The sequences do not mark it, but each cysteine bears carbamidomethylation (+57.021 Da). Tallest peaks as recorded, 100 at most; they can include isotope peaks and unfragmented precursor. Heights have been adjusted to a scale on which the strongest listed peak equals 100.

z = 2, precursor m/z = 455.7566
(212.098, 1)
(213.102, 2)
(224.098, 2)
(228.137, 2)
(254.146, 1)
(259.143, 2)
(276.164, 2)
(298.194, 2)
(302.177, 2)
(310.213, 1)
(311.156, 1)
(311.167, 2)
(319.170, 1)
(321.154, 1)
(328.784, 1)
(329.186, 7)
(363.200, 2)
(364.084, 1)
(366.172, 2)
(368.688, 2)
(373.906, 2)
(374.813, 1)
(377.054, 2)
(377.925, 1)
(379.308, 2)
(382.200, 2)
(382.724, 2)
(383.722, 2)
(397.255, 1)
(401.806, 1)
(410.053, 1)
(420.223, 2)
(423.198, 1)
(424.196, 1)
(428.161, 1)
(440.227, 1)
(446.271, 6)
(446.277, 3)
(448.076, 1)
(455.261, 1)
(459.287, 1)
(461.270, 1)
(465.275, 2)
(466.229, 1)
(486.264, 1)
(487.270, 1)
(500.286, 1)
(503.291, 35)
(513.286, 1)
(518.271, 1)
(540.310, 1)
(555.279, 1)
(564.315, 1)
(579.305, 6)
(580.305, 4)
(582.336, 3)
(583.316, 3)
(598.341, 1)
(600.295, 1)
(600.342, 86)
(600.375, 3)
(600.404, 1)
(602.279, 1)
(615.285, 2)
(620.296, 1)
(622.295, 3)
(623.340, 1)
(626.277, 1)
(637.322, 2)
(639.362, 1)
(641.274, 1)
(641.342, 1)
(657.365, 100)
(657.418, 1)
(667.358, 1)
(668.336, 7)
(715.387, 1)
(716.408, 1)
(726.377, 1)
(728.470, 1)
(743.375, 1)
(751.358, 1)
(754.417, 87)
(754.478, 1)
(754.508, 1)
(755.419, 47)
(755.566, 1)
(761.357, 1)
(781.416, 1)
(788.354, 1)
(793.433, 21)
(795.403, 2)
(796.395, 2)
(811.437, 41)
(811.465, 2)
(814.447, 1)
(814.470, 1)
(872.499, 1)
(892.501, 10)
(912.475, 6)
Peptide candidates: {"VGPGPGGLTR": 0.99}
Modifications: none | Formula: C39H67N13O12 | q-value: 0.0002 | Protein match: Ribosomal RNA small subunit methyltransferase A (rsmA, Q9A7N5) | Taxon: Caulobacter vibrioides | Neutral mass: 909.499 Da | Specificity: one end was not made by the enzyme
Ions assigned: {"657.37": "y7", "754.42": "y8", "600.34": "y6", "755.42": "y8 isotope", "811.44": "y9", "503.29": "y5", "793.43": "y9-H2O", "329.19": "y7++", "446.27": "y4", "583.32": "y6-NH3", "582.34": "y6-H2O", "276.16": "y2", "366.17": "internal-PGPGG", "311.17": "b4", "486.26": "y5-NH3", "254.15": "b3"}

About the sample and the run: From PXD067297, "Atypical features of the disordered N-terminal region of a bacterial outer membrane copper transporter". Sample species: Caulobacter vibrioides NA1000. The protease here was trypsin. Recorded on timsTOF Pro.